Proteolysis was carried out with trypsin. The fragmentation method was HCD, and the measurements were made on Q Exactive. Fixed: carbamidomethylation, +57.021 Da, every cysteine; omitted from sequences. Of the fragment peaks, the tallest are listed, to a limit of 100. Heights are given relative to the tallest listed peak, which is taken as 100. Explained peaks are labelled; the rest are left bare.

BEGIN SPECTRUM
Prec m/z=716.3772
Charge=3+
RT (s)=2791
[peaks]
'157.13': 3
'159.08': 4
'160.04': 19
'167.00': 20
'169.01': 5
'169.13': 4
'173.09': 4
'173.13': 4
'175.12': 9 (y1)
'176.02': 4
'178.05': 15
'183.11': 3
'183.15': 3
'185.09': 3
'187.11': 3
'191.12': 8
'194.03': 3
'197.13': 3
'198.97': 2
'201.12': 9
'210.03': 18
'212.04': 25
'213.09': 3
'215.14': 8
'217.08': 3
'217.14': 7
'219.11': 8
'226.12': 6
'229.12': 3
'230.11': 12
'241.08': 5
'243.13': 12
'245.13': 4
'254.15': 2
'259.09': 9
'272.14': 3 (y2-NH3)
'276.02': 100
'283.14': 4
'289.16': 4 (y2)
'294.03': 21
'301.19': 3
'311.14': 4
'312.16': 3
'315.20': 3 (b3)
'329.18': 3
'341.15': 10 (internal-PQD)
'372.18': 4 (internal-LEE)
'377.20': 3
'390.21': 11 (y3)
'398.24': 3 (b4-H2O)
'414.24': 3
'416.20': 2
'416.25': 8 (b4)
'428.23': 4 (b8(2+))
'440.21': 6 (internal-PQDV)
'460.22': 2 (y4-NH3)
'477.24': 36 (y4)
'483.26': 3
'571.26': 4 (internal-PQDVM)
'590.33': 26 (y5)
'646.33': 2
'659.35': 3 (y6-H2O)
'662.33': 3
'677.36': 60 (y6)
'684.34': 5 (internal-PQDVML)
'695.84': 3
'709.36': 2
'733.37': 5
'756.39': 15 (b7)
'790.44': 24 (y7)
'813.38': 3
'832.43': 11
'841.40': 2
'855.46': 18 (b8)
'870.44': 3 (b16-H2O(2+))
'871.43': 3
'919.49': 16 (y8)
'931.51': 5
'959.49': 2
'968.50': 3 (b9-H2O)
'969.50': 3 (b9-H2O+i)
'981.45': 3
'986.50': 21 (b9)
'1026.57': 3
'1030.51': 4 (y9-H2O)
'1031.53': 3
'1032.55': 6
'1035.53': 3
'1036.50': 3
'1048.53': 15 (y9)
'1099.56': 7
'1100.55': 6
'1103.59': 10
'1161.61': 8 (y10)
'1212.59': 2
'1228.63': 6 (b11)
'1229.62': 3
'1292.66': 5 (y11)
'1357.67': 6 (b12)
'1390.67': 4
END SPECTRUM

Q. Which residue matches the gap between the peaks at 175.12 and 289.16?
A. Between the peaks lies a gap of 114.04, matching asparagine (N), for which the residue mass is 114.04.

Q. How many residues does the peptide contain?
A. The peptide has 19 residues.

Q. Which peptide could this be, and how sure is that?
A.
1. KVSTPQDVMLEELSLSTNR (0.99)

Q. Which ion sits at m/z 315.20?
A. You are looking at b3 at m/z 315.20, which corresponds to the first 3 residues (KVS), charge 1+.